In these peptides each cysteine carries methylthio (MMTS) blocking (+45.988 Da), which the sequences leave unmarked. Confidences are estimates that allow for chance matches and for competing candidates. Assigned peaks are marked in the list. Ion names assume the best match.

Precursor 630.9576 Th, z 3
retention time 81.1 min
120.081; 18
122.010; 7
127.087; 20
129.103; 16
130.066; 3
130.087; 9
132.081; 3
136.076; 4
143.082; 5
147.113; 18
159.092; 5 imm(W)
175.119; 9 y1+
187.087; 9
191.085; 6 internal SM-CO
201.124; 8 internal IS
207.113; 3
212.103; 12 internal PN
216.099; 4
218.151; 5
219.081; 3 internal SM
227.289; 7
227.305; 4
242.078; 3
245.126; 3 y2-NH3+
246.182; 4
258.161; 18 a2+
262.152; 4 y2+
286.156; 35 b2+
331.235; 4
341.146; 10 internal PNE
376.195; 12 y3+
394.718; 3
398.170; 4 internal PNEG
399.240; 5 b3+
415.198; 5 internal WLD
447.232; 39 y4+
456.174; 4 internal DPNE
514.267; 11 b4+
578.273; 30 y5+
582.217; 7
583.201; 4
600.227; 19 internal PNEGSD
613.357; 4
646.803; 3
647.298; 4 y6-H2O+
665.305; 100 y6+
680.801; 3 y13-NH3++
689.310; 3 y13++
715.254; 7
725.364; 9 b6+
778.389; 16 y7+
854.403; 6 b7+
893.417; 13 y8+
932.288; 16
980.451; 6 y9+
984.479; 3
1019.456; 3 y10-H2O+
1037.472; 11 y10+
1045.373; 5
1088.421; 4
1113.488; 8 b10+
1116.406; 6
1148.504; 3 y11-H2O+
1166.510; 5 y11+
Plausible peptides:
* VWLDPNEGSDISMANSR (confidence 95%)
* VWLDPNESGDISMANSR (confidence 5%)
The evidence is split between these peptides.
Mods: none | Chemical formula: C79H123N23O29S | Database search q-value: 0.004 | Protein's organism: Arabidopsis thaliana | Precursor neutral mass: 1889.851 Da | Order not fixed by the main ion series: V1-W2, P5-N6

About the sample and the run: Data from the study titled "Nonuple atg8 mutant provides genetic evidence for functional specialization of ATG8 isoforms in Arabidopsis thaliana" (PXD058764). Material from Arabidopsis thaliana was analysed. The sample: strain: Col-0; material: seedlings, 7-day-old; extract: streptavidin pull-down of biotinylated proteins, on-bead trypsin digest. Proteins were digested with trypsin. Peptides were fragmented with HCD and the spectra were recorded on Orbitrap Exploris 480.